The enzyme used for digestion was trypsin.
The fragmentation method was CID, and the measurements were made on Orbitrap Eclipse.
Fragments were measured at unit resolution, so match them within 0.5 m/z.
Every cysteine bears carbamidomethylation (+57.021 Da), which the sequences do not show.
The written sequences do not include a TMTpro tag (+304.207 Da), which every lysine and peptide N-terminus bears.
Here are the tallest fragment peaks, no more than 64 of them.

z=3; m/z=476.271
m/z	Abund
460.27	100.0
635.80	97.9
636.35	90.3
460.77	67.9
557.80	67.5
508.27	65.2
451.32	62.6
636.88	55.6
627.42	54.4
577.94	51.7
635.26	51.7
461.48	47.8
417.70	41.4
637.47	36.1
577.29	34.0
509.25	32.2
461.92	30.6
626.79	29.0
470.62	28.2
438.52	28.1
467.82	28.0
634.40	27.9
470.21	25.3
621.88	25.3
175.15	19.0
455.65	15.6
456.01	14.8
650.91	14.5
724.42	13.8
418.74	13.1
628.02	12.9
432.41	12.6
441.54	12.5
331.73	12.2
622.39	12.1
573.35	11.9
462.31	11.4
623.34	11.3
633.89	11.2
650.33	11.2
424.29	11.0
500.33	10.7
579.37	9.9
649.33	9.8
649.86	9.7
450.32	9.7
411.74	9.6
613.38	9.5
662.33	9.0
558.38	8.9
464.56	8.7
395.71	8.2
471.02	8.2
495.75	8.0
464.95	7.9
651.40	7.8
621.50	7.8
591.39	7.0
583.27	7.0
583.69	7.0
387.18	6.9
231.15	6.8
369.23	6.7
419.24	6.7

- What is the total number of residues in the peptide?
  Number of residues: 9.

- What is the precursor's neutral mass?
  It comes to 1425.791 Da, via (m/z − 1.00728) × 3.

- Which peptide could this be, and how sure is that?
  RELTDAYVR
Assignment confidence: 0.99

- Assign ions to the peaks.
  175.15 y(1)
231.15 b(1)²⁺
460.27 b(5)²⁺
470.62 prec-H2O³⁺
495.75 b(6)²⁺
508.27 y(4)
573.35 b(2)-NH3
577.29 b(7)²⁺
626.79 b(8)²⁺
724.42 y(6)

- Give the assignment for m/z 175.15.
  Ion y(1) is the peak at m/z 175.15: the last residue (R), charge 1+.

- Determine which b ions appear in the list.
  b1, b5, b6, b7 and b8.

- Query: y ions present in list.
  y1, y4 and y6.